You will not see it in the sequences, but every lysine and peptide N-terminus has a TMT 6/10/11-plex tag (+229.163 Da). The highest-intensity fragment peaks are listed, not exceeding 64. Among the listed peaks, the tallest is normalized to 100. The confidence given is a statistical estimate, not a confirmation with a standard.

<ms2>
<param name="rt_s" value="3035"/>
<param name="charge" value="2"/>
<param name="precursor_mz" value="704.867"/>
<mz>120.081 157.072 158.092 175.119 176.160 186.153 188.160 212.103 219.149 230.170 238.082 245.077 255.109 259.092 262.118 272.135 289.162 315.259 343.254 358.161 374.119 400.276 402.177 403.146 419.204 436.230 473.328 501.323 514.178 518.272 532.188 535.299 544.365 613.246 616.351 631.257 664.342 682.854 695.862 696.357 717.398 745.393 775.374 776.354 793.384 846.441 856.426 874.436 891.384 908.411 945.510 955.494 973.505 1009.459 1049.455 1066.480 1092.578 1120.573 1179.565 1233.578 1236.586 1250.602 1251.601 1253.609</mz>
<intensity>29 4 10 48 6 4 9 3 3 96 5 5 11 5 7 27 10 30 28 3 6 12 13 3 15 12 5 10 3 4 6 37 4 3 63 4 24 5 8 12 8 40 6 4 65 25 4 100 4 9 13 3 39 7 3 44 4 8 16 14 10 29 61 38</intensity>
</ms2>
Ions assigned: 175.119 -> y1 | 289.162 -> y2 | 436.230 -> y3 | 535.299 -> y4 | 664.342 -> y5 | 793.384 -> y6 | 908.411 -> y7 | 1009.459 -> y8 | 1066.480 -> y9 | 343.254 -> b1 | 400.276 -> b2 | 501.323 -> b3 | 616.351 -> b4 | 745.393 -> b5 | 874.436 -> b6 | 973.505 -> b7 | 1120.573 -> b8 | 158.092 -> y1-NH3 | 272.135 -> y2-NH3 | 419.204 -> y3-NH3 | 518.272 -> y4-NH3 | 775.374 -> y6-H2O | 776.354 -> y6-NH3 | 891.384 -> y7-NH3 | 1049.455 -> y9-NH3 | 856.426 -> b6-H2O | 955.494 -> b7-H2O | 315.259 -> a1 | 473.328 -> a3 | 717.398 -> a5 | 846.441 -> a6 | 945.510 -> a7 | 1092.578 -> a8 | 695.862 -> p-H2O(2+) | 696.357 -> p-NH3(2+) | 245.077 -> int(DE) | 259.092 -> int(EE) | 262.118 -> int(FN) | 358.161 -> int(EEV) | 374.119 -> int(DEE) | 403.146 -> int(GTDE) | 120.081 -> imm. F | 230.170 -> cleaved tag
Rank 1: LGTDEEVFNR [almost certain]
PTMs: only the fixed ones; Chemical formula: C58[13C]4H98N15[15N]O21; Theoretical neutral mass: 1407.7197 Da; Protein: Annexin B10 (AnxB10, P22465); Protein's organism: Drosophila melanogaster; Measured neutral mass: 1407.719 Da

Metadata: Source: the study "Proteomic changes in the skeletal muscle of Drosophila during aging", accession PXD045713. The sample derives from Drosophila melanogaster. Sample conditions: run type: fraction series; strain: w1118; material: thorax (skeletal muscle), male; mixed conditions: age 1 week and 8 weeks; fraction: 7. The digest was prepared with trypsin. Instrument: Orbitrap Fusion; fragmentation: HCD.